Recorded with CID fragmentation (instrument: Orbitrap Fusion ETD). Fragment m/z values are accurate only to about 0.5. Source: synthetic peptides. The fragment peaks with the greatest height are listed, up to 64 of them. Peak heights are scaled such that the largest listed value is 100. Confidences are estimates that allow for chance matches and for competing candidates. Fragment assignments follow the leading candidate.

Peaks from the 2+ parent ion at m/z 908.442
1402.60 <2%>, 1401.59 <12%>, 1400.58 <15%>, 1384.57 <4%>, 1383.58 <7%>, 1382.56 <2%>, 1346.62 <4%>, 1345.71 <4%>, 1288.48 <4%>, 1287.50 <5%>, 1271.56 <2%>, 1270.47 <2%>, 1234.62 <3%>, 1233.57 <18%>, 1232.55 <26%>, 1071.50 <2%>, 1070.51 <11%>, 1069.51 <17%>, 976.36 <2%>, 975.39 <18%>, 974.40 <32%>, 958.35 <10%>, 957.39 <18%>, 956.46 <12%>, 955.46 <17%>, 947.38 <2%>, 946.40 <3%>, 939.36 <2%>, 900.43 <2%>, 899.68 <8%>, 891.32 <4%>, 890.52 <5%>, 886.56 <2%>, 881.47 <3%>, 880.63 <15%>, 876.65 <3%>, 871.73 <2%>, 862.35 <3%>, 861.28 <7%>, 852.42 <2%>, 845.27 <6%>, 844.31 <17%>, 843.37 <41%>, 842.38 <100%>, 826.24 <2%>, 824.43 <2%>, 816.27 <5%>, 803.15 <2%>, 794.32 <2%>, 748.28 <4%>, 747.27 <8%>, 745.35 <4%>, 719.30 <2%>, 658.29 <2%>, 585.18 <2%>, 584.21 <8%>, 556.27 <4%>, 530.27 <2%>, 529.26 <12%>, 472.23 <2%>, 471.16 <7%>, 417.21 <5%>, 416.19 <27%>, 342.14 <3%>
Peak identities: 342.14: b3 | 416.19: y4 | 417.21: y4 isotope | 471.16: b4 | 472.23: b4 isotope | 529.26: y5 | 530.27: y5 isotope | 556.27: a5 | 584.21: b5 | 585.18: b5 isotope | 658.29: y6 | 719.30: a6 | 745.35: y7 | 747.27: b6 | 748.28: b6 isotope | 824.43: y8-H2O | 842.38: y8 | 843.37: y8 isotope | 861.28: b7 | 862.35: b7 isotope | 899.68: precursor-H2O 2+ | 946.40: a8 | 955.46: y9 | 956.46: y9 isotope | 957.39: b8-NH3 | 958.35: b8-NH3 isotope | 974.40: b8 | 975.39: b8 isotope | 1069.51: y10 | 1070.51: y10 isotope | 1232.55: y11 | 1233.57: y11 isotope | 1270.47: b11-NH3 | 1271.56: b11-NH3 isotope | 1287.50: b11 | 1288.48: b11 isotope | 1345.71: y12 | 1346.62: y12 isotope | 1382.56: b12-H2O | 1383.58: b12-NH3 | 1384.57: b12-NH3 isotope | 1400.58: b12 | 1401.59: b12 isotope
Call: PDEEIYNLPSELPGSR
Estimated confidence: 0.99
Mods: none
Cleavages seen: 10 of 15